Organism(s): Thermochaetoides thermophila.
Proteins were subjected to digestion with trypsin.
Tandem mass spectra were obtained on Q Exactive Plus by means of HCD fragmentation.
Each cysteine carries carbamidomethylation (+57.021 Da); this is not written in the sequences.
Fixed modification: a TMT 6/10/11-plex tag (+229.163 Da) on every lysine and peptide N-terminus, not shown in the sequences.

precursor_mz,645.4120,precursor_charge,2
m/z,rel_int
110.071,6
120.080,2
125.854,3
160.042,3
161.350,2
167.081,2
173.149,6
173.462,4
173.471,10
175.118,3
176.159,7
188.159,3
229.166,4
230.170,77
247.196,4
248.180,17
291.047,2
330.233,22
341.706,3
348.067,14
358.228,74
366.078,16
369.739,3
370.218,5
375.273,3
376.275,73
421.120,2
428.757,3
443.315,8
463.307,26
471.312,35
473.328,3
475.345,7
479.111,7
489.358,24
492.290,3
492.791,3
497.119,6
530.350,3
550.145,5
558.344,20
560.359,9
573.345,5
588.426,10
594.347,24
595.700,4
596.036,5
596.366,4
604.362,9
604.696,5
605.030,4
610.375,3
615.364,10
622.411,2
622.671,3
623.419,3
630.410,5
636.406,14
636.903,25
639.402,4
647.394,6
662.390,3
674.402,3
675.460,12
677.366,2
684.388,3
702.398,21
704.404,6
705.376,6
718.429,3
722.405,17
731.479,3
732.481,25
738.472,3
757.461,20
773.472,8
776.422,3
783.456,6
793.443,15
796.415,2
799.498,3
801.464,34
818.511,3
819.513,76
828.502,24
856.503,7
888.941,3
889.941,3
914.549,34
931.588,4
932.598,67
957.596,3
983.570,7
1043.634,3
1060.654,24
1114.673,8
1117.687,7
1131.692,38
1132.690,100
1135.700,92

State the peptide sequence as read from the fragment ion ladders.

Precursor (2+) at m/z 645.4120: neutral mass 1288.809 Da.

y series read C-terminus first; origin at water plus a proton (19.018):
y1 376.275: +357.257 = K(+229.16)
y2 489.358: +113.083 = L/I
y3 588.426: +99.068 = V
y4 675.460: +87.034 = S
y5 732.481: +57.021 = G
y6 819.513: +87.032 = S
y7 932.598: +113.085 = L/I
Going from the last y ion to the whole peptide (MH+): 357.22 = Q with the terminal +229.16

Here is the b series, read from the N-terminus and starting from a proton (1.007):
b1 358.228: +357.221 = Q with the terminal +229.16
b2 471.312: +113.084 = L/I
b3 558.344: +87.032 = S
b4 615.364: +57.020 = G
b5 702.398: +87.034 = S
b6 801.464: +99.066 = V
b7 914.549: +113.085 = L/I
Last b ion to whole peptide (MH+, less water): 357.26 = K(+229.16)

The match is the peptide QISGSVIK. Its calculated mass is 1288.812 Da. These steps cannot tell L from I.

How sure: secure, 99%
Annotation: 376.28 [y1] | 489.36 [y2] | 588.43 [y3] | 675.46 [y4] | 732.48 [y5] | 819.51 [y6] | 932.60 [y7] | 358.23 [b1] | 471.31 [b2] | 558.34 [b3] | 615.36 [b4] | 702.40 [b5] | 801.46 [b6] | 914.55 [b7] | 684.39 [b5-H2O] | 783.46 [b6-H2O] | 330.23 [a1] | 443.32 [a2] | 530.35 [a3] | 674.40 [a5] | 773.47 [a6] | 636.41 [precursor-H2O++] | 636.90 [precursor-NH3++] | 230.17 [tag ion]